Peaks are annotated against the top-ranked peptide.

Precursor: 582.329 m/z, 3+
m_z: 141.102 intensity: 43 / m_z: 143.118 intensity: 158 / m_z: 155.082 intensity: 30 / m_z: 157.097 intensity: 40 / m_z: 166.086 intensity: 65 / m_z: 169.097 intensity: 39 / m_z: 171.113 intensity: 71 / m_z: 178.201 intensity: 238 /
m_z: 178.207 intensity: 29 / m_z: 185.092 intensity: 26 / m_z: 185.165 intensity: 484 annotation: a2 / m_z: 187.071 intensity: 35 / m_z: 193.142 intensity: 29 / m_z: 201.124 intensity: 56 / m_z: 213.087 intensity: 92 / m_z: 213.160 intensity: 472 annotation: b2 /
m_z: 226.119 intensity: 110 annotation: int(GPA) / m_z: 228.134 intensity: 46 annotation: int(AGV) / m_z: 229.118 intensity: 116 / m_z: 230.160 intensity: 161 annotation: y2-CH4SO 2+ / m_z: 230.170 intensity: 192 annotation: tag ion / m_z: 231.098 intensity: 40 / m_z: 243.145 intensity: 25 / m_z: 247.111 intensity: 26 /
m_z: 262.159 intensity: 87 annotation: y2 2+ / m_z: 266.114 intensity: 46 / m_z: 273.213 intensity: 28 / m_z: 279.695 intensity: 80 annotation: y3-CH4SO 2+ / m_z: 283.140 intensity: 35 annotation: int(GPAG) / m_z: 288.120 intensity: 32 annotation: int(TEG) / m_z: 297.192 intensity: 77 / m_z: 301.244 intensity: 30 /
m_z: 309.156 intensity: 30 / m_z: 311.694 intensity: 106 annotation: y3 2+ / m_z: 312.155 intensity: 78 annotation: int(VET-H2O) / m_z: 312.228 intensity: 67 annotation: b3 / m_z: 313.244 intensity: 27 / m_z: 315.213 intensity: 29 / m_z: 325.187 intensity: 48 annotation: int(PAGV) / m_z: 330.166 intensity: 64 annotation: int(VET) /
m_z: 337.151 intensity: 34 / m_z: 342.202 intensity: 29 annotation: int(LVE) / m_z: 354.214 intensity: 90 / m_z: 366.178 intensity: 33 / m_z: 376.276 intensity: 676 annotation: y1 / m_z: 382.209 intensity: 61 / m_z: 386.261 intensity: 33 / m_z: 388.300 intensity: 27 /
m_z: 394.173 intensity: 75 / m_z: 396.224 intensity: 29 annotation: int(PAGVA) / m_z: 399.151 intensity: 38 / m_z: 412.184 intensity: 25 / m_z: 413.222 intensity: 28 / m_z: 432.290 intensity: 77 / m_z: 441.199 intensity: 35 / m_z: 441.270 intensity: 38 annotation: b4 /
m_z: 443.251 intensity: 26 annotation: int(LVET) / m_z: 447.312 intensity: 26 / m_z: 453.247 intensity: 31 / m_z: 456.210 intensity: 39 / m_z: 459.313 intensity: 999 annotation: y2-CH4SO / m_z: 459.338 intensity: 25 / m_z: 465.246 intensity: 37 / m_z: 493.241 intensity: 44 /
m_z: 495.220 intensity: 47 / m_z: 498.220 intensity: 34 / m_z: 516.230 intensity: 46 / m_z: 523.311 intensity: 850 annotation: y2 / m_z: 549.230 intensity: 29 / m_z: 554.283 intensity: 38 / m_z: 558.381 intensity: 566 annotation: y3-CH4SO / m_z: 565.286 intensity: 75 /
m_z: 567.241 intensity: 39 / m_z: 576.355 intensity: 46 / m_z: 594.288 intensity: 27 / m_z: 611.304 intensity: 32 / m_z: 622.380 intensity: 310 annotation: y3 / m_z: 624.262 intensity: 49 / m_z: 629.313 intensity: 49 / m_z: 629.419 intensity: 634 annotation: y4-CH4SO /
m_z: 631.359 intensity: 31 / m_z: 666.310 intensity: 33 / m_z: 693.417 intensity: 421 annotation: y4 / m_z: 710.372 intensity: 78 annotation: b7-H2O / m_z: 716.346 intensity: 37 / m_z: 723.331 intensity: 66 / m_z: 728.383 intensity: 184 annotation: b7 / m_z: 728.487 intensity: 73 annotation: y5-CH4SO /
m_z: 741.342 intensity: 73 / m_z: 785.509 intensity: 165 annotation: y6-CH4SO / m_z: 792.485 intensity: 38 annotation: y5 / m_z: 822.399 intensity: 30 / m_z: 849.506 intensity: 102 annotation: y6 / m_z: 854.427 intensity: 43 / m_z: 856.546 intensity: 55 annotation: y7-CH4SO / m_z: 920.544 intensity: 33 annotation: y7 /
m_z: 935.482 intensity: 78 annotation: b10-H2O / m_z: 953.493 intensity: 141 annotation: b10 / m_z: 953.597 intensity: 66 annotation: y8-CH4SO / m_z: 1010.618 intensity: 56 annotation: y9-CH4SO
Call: VLVETEGPAGVAVM[Oxidation]K[TMT6plex]
Estimated probability: 0.99
Alternatives: none
Mods: oxidation on M14 and a TMT 6/10/11-plex tag on K15; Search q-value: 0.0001; Protein match: Enoyl-CoA delta isomerase 1, mitochondrial (Eci1, P42125); Measured neutral mass: 1743.965 Da; Order not shown by the fragments: V1-L2, T5-G7

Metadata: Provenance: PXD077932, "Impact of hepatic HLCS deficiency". The sample was sourced from Mus musculus. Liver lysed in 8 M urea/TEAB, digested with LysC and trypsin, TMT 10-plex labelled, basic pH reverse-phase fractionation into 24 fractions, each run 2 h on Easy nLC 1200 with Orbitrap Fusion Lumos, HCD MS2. Sample conditions: run type: fraction series; material: liver; genotype: Hlcs floxed; time: 24 h fasted; tmt mix: eGFP-injected control and iCre-injected Hlcs liver knockout; fraction: 18. Protein cleavage by trypsin. The instrument in this experiment was Orbitrap Fusion Lumos; ions were fragmented by HCD.